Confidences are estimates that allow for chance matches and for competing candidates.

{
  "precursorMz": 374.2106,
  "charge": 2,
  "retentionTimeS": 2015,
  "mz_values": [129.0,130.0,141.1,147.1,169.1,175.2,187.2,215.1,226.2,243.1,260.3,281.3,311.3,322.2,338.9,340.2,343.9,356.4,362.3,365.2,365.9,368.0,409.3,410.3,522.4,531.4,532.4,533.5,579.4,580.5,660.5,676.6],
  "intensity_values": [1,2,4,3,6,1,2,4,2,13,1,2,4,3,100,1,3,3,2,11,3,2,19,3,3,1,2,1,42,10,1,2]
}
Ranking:
#1 APGLSFR, probability 99%
Molecular formula: C34H54N10O9; Calculated mass: 746.4075 Da; Precursor error: -1.2 ppm; Cleavages seen: 5 of 6; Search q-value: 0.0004; Order not fixed by the main ion series: F6-R7
What each peak is: y2 +FR = 322.2, y3 +S = 409.3, y4 +L = 522.4, y5 +G = 579.4, y6 +P = 676.6, y6++ = 338.9, b2 +AP = 169.1, y5-H2O++ = 281.3, a2 = 141.1, a4 = 311.3, parent-H2O++ = 365.2, y3 isotope = 410.3, y5 isotope = 580.5

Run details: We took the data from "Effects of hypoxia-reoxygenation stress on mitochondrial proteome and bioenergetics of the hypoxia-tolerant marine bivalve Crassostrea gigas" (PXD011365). The material is from Magallana gigas. The sample: material: gill mitochondria. Digestion: trypsin. Fragmentation method: CID. The fragment scans are low resolution (about ±0.5 m/z).